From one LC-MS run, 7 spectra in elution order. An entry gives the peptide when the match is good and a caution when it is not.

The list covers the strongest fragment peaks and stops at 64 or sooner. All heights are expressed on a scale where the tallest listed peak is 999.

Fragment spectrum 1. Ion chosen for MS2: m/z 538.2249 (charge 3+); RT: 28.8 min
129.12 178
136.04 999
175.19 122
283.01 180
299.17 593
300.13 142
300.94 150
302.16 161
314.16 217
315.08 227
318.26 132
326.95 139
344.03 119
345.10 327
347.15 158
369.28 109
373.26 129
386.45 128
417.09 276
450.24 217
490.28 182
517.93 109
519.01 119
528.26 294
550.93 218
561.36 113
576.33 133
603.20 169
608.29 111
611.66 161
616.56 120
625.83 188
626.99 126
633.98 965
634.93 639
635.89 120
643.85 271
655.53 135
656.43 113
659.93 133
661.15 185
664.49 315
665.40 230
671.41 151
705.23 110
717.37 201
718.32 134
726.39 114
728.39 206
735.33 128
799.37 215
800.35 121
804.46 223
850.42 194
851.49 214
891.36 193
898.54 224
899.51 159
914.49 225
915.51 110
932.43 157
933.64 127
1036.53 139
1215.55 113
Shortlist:
#1 YYADGEDAYDM[Oxidation]RK (near certain, 99%)
Explained peaks: y1-H2O (129.12); imm Y (136.04); a2 (299.17); b2 (326.95); y3 (450.24); y9(2+) (550.93); y10(2+) (608.29); y11(2+) (643.85); y5 (728.39); y6 (799.37); y6 iso1 (800.35); y7 (914.49); y7 iso1 (915.51); y10 (1215.55)

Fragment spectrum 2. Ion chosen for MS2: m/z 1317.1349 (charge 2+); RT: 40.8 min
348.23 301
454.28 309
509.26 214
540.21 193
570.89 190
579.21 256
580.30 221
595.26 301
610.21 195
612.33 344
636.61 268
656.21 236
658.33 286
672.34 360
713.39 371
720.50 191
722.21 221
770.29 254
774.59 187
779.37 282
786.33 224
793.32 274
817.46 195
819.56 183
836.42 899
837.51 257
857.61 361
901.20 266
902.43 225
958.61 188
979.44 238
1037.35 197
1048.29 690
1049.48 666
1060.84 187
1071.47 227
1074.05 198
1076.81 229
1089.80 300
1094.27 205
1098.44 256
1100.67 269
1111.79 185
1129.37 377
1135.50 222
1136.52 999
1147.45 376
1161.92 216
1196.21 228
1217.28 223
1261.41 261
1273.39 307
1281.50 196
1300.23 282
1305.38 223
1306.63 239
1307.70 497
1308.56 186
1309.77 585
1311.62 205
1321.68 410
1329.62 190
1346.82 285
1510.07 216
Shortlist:
#1 NTLAGHSGYLNTVAVSPDGSLC[Carbamidomethyl]ASGGK (very likely, 90%)
Explained peaks: y4 (348.23); y6 (579.21); b8-H2O (720.50); y8 (779.37); y9 (836.42); y9 iso1 (837.51); b9 (901.20); y11 (1048.29); a11 (1100.67); y12 (1135.50); y14 (1305.38); precursor-H2O(2+) (1307.70); b13-NH3 (1311.62)

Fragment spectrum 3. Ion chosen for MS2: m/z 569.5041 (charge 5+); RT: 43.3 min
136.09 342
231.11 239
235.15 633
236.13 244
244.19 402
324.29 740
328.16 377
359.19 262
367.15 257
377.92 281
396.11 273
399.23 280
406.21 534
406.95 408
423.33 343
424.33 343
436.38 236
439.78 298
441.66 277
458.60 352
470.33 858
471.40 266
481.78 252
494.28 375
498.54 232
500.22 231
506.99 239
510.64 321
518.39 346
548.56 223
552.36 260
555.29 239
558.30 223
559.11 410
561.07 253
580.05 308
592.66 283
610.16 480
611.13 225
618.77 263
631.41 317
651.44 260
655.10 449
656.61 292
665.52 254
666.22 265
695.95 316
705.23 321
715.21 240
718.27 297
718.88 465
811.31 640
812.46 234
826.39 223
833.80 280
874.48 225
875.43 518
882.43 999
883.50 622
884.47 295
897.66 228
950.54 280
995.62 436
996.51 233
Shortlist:
#1 TGKHPGVLKDDVTSPGGTTIAGVHELEK (toss-up, 45%)
#2 TGKHPGVLKDDVTSPGGTTIAGVHEIEK (toss-up, 45%)
Explained peaks under the best match: y6(2+) (377.92); b4-H2O or y7(2+) (406.21); b4 (424.33); y14(3+) (470.33); y9(2+) (498.54); y4-H2O (500.22); y4 (518.39); y5 or b20(3+) (655.10); y13(2+) (656.61); y14(2+) (705.23); b14(2+) (718.88); y7 (811.31); y7 iso1 (812.46); b18(2+) (874.48); y8 (882.43); y8 iso1 (883.50); y9 (995.62); y9 iso1 (996.51)

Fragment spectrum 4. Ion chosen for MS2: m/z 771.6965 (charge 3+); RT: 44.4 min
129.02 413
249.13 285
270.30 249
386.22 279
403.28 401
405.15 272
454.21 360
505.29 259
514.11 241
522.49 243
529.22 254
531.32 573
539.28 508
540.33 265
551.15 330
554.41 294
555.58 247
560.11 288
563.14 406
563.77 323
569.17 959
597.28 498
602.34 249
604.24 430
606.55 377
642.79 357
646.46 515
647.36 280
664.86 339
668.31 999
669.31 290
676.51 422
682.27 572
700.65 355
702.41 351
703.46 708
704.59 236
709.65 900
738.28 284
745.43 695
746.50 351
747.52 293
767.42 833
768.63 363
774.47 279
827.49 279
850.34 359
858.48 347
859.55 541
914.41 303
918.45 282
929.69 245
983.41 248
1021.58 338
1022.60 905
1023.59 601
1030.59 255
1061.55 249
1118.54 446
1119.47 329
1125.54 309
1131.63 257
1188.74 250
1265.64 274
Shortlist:
#1 KIWAFGPETTGPNM[Oxidation]VVDM[Oxidation]C[Carbamidomethyl]K (near certain, 99%)
Explained peaks: y3 (454.21); y4 (569.17); b5 (646.46); b5 iso1 (647.36); y5 (668.31); y5 iso1 (669.31); b13(2+) (700.65); b6 (703.46); b6 iso1 (704.59); y6 (767.42); y7 (914.41); b9 (1030.59); y9 (1125.54); b10 (1131.63); b11 (1188.74)

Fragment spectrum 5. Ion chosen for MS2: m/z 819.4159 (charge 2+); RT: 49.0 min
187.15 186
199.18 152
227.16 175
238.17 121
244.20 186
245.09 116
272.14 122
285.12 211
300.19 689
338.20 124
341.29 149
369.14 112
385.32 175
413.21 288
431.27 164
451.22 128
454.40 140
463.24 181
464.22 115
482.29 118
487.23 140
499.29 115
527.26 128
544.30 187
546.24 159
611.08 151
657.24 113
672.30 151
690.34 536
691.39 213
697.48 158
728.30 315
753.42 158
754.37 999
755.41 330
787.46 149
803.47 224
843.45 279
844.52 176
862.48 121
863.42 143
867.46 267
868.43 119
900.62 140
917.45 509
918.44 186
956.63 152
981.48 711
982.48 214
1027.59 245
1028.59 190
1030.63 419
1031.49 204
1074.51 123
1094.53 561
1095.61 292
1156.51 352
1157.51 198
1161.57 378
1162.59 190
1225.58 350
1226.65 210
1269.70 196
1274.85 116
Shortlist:
#1 GEILMLNIGSM[Oxidation]STGAK (near certain, 99%)
Explained peaks: b2 (187.15); a3 (272.14); b3 (300.19); a4 (385.32); b4 (413.21); y5 (463.24); b5 (544.30); b6 (657.24); b7-H2O (753.42); y8 (754.37); y8 iso1 (755.41); y9 (867.46); y9 iso1 (868.43); y10 (981.48); y10 iso1 (982.48); y11 (1094.53); y11 iso1 (1095.61); y12 (1225.58); y12 iso1 (1226.65)

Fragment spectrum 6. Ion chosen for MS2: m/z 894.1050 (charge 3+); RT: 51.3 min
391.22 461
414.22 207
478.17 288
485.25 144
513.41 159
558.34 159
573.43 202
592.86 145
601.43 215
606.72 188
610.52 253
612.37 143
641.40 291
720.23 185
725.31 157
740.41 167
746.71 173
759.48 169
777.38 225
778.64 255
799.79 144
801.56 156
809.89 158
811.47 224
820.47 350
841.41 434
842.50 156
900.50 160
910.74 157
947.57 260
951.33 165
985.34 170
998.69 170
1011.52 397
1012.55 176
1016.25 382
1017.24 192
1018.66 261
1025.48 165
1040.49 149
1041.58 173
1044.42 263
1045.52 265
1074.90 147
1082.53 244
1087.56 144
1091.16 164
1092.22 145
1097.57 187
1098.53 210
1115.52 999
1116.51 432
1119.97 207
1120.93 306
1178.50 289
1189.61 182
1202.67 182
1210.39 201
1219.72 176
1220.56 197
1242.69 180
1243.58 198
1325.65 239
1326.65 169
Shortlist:
#1 FPENLPSDSGAPLLC[Carbamidomethyl]AGITVYSPM[Oxidation]K (near certain, 99%)
Explained peaks: y3 (391.22); y4 (478.17); b5 (601.43); b12(2+) (606.72); y5 (641.40); y6 (740.41); b15(2+) (799.79); y7 (841.41); y7 iso1 (842.50); b8 (900.50); y9 (1011.52); y9 iso1 (1012.55); y20(2+) (1040.49); b10 (1044.42); y10 (1082.53); a11 (1087.56); b11 (1115.52); b11 iso1 (1116.51); y11 (1242.69); b13 (1325.65); b13 iso1 (1326.65)

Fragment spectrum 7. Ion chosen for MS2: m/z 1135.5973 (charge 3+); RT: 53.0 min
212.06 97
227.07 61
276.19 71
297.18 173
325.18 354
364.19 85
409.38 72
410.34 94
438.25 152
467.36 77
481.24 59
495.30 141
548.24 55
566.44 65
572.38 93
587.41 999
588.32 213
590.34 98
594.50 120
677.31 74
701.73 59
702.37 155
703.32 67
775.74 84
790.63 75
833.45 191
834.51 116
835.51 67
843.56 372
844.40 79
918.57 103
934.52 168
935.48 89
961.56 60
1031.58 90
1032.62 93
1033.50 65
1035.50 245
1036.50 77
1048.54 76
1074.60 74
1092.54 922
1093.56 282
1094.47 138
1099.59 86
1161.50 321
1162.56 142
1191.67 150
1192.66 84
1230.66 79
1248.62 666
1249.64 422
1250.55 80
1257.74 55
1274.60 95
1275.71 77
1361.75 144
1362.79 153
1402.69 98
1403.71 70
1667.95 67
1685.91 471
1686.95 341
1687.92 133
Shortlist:
#1 IISLYAEQNELQFAVPGGLIGVGTTMDPTLTR (near certain, 99%)
Explained peaks: b2 (227.07); y2 (276.19); b3-NH3 (297.18); b4-H2O (409.38); b5-H2O (572.38); y5 (587.41); y5 iso1 (588.32); b5 (590.34); y6 (702.37); y6 iso1 (703.32); b7 (790.63); y7 (833.45); y7 iso1 (834.51); y17(2+) (843.56); b8 (918.57); y8 (934.52); y8 iso1 (935.48); b9 (1032.62); b9 iso1 (1033.50); y9 (1035.50); y9 iso1 (1036.50); y10-H2O (1074.60); y10 (1092.54); y10 iso1 (1093.56); b10 (1161.50); b10 iso1 (1162.56); y11 (1191.67); y11 iso1 (1192.66); y12-H2O (1230.66); y12 (1248.62); y12 iso1 (1249.64); b11-NH3 (1257.74); b11 (1274.60); b11 iso1 (1275.71); y13 (1361.75); y13 iso1 (1362.79); b12 (1402.69); b12 iso1 (1403.71); y17-H2O (1667.95); y17 (1685.91); y17 iso1 (1686.95)

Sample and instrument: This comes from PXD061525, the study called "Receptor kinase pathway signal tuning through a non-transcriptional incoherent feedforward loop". Organism: Arabidopsis thaliana. The study asks how CLE45 peptide signalling through the receptor kinase BAM3 regulates its downstream effector MAKR5 in Arabidopsis vascular development. MAKR5-GFP was immunoprecipitated from wild-type or bam3-2 backgrounds after mock or CLE45 treatment in three experiments (roots, seedlings, VISUAL-assay cotyledons). Interactors and MAKR5 phosphorylation were analysed by LC-MS/MS. Sample conditions: treatment: CLE45 peptide; material: roots; dose: 20 nM; time: 3 h treatment; extract: anti-GFP immunoprecipitate, gel lane 15-250 kDa. The proteins had been digested by trypsin. Acquisition was done on Orbitrap Fusion. The fragment scans are low resolution (about ±0.5 m/z).